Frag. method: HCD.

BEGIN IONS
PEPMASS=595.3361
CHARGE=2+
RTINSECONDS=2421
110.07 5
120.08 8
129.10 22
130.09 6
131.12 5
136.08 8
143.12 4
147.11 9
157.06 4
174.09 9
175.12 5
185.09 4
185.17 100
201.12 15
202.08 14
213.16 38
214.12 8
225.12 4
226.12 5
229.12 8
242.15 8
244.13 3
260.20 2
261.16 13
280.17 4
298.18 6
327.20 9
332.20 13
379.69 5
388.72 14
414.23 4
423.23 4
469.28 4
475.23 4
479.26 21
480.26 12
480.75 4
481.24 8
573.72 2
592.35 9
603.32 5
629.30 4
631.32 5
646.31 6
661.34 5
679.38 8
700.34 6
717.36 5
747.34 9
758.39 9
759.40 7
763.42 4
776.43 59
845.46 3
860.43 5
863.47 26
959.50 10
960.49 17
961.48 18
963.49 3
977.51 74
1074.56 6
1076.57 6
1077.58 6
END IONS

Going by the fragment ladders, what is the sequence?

Converting the precursor at m/z 595.3361 (2+) to neutral mass gives 1188.658 Da.

The y series goes from the C-terminus, and its starting value is water plus a proton (19.018):
y1 147.11: +128.09 = K
y2 261.16: +114.05 = N
y3 332.20: +71.04 = A
y4 479.26: +147.06 = F
y5 592.35: +113.09 = L/I
y6 679.38: +87.03 = S
y7 776.43: +97.05 = P
y8 863.47: +87.04 = S
y9 977.51: +114.04 = N
y10 1076.57: +99.06 = V
Mass difference, last y ion to MH+: 113.09 = L/I

b-ion series, N-terminus onward, starting at 1.007 (a proton):
b2 213.16: +212.15 = a gap that may be L/I + V (this step gives no order)
b3 327.20: +114.04 = N
b4 414.23: +87.03 = S

The assignment is LVNSPSLFANK, and calculation gives its mass as 1188.650 Da. The ladders do not distinguish L from I.

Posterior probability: 99%
Identified fragments: immonium F 120.08, y1-H2O 129.10, y1-NH3 130.09, y1 147.11, int. NS-CO 174.09, int. SP 185.09, a2 185.17, int. SL 201.12, int. NS 202.08, b2 213.16, int. VN 214.12, y2-NH3 244.13, y2 261.16, int. PSL-H2O 280.17, int. PSL 298.18, b3 327.20, y3 332.20, y7++ 388.72, b4 414.23, y8-H2O++ 423.23, y4 479.26, y9-NH3++ 480.75, y5 592.35, y6 679.38, y7-NH3 759.40, y7 776.43, y8-H2O 845.46, y8 863.47, y9-H2O 959.50, y9-NH3 960.49, y9 977.51, y10 1076.57, y10 isotope 1077.58